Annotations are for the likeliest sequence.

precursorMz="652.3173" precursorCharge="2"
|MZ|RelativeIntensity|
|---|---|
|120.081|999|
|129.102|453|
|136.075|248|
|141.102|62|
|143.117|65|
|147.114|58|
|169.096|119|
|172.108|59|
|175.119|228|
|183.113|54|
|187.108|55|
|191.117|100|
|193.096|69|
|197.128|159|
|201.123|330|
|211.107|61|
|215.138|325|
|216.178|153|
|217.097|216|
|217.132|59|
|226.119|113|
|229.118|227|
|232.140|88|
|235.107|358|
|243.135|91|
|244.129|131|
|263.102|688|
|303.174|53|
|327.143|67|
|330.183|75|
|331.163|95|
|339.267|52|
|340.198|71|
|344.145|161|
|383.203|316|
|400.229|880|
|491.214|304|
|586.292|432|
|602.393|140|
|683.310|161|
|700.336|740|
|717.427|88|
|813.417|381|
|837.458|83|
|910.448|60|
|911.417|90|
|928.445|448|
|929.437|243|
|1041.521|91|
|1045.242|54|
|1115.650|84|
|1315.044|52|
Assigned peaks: y1+ = 175.119 | y2+ = 232.140 | y3+ = 303.174 | y4+ = 400.229 | y6+ = 586.292 | y7+ = 700.336 | y8+ = 813.417 | y9+ = 928.445 | y10+ = 1041.521 | b2+ = 263.102 | b4+ = 491.214 | y4-NH3+ = 383.203 | y7-NH3+ = 683.310 | y9-NH3+ = 911.417 | a2+ = 235.107 | int(PA-CO) = 141.102 | int(PA) = 169.096 | int(DI-CO) = 201.123 | int(PAG) = 226.119 | int(DI) = 229.118 | int(DID) = 344.145 | F immonium = 120.081
Leading candidate: FDIDINGEPAGR
Probability correct: 0.99
PTMs: none
Elemental formula: C56H86N16O20
Mass error: -0.3 ppm
Matched intensity: 67%
Backbone bonds with an ion: 9 of 11
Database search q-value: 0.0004
Protein: Peptidyl-prolyl cis-trans isomerase (ALT_2019, A0AAN4PEK9)
Residues: 7-18
Peptide ends: one end was not made by the enzyme
Order taken from the database: F1-D2, G7-E8

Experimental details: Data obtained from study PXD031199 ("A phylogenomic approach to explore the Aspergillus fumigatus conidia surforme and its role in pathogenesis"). Sample details: material: conidial surface peptides (trypsin shaving); medium: potato dextrose agar. Enzymatic digestion was performed using trypsin. These spectra were measured on Q Exactive HF.